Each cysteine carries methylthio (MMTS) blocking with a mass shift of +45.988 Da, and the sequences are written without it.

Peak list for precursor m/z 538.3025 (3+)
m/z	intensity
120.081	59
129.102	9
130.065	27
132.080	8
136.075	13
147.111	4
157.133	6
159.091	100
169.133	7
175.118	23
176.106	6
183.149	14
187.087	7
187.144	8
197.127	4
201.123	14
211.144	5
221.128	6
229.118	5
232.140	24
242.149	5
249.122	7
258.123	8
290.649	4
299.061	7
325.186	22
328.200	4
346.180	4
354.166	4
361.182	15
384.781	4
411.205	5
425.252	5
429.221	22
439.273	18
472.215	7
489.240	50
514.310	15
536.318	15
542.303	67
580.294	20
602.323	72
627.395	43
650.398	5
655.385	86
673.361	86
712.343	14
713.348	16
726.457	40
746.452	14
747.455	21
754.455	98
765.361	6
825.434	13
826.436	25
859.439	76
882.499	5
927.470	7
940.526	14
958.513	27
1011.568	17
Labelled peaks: 159.091 immonium W | 175.118 y1 | 201.123 internal SL | 232.140 y2 | 242.149 internal IQ | 258.123 internal WA | 328.200 b6++ | 361.182 y3 | 411.205 b4-H2O | 429.221 b4 | 472.215 y4-NH3 | 489.240 y4 | 514.310 a5 | 542.303 b5 | 602.323 y5 | 627.395 a6 | 655.385 b6 | 673.361 y6 | 726.457 a7 | 754.455 b7 | 859.439 y7 | 940.526 b8 | 958.513 y8 | 1011.568 b9
Best hit: RGQSLIVWAIQEGR
Confidence: very strong
Could also be: -
PTMs: none
Calculated mass: 1611.8845 Da
Error: +0.7 ppm
Backbone bonds with an ion: 10 of 13
Protein: Glutamate synthase [NADH] (GLT1, Q12680)
Protein positions: 2094-2107
Taxon: Saccharomyces cerevisiae
Observed mass: 1611.886 Da
Residues the ladder does not order: R1-S4

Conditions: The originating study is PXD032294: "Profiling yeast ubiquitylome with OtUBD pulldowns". Species sampled: Saccharomyces cerevisiae. The sample: material: whole cell lysate, affinity pulldown eluate; medium: YPD; time: mid-exponential phase. Peptides were generated by digestion with trypsin. For these measurements the instrument was Q Exactive.